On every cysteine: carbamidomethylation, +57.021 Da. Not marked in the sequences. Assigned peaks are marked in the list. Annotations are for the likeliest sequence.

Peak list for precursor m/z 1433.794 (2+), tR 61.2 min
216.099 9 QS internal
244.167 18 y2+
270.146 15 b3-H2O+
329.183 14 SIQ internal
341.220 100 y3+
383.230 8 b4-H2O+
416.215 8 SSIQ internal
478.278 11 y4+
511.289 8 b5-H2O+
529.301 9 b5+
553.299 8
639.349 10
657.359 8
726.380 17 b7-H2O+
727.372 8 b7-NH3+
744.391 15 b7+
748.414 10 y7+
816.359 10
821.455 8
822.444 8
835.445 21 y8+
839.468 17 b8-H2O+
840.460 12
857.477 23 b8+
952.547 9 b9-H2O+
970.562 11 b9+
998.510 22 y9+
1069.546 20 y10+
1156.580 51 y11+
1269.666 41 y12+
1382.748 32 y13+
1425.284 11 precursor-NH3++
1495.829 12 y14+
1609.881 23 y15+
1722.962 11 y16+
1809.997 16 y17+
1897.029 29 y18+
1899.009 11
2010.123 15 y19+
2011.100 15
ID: LSSIQSQLLSSLNLLLSAYSAQAHPPK
How sure: secure, 98%
Modified residues: none
Monoisotopic mass: 2865.5600 Da
Bond coverage: 18 of 26
Organism: Homo sapiens
Observed mass: 2865.573 Da

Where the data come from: Sample origin: Homo sapiens. The digesting enzyme was trypsin. Fragmented using HCD.